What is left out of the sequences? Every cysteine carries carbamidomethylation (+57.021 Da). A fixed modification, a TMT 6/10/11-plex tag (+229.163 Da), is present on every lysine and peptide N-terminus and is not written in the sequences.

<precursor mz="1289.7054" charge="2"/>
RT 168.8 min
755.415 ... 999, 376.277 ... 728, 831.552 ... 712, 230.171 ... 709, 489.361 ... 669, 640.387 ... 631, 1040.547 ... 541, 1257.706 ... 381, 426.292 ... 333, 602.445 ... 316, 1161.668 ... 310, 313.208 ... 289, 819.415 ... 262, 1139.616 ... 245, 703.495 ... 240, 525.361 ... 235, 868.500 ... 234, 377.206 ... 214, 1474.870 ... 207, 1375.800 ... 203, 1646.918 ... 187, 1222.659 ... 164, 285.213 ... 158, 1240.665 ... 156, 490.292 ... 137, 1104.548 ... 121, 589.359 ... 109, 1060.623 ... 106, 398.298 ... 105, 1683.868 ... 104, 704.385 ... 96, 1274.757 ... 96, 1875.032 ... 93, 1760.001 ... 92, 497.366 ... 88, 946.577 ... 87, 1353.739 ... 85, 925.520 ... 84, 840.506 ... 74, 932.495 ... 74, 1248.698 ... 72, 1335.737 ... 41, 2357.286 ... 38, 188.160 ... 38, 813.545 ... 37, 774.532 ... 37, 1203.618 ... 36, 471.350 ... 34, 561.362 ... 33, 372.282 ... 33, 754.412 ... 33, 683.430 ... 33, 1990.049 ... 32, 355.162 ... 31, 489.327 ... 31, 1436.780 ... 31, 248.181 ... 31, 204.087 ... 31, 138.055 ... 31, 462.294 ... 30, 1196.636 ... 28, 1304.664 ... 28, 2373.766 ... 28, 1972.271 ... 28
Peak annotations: 230.171 tag ion; 376.277 y_1; 377.206 b_1; 426.292 b_2-CH4SO; 462.294 a_2; 471.350 y_2-H2O; 489.361 y_2; 490.292 b_2; 525.361 b_3-CH4SO; 561.362 a_3; 589.359 b_3; 602.445 y_3; 640.387 b_4-CH4SO; 703.495 y_4; 704.385 b_4; 755.415 b_5-CH4SO; 774.532 y_5; 813.545 y_6-H2O; 819.415 b_5; 831.552 y_6; 868.500 b_6-CH4SO; 925.520 b_7-CH4SO; 932.495 b_6; 946.577 y_7; 1040.547 b_8-CH4SO; 1060.623 y_8; 1104.548 b_8; 1139.616 b_9-CH4SO; 1161.668 y_9; 1203.618 b_9; 1240.665 b_10-CH4SO; 1257.706 prec-CH4SO 2+; 1274.757 y_10; 1304.664 b_10; 1375.800 y_11; 1474.870 y_12; 1646.918 y_14; 1683.868 b_14-CH4SO; 1760.001 y_15; 1875.032 y_16; 1990.049 y_17
Best match: M(ox)LVDDIGDVTITNDGATILK
Confidence: confident, 99%
Competing matches: none
Modified residues: oxidation on M1; Chemical formula: C106[13C]8H194N24[15N]2O38S; Monoisotopic mass: 2577.3977 Da; Precursor error: -0.6 ppm; Bonds covered: 18 of 19; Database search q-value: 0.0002; Stretches of unproven order: G7-D8

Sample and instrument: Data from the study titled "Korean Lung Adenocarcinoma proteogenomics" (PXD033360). Taxonomy: Homo sapiens. Recorded for this sample: material: lung tissue; clinical group: never-smoker lung adenocarcinoma without EGFR or ALK alteration; extract: tryptic peptides, high-pH reversed-phase fraction, global proteome; fraction: 9. Enzyme: trypsin. Acquired on Q Exactive with HCD.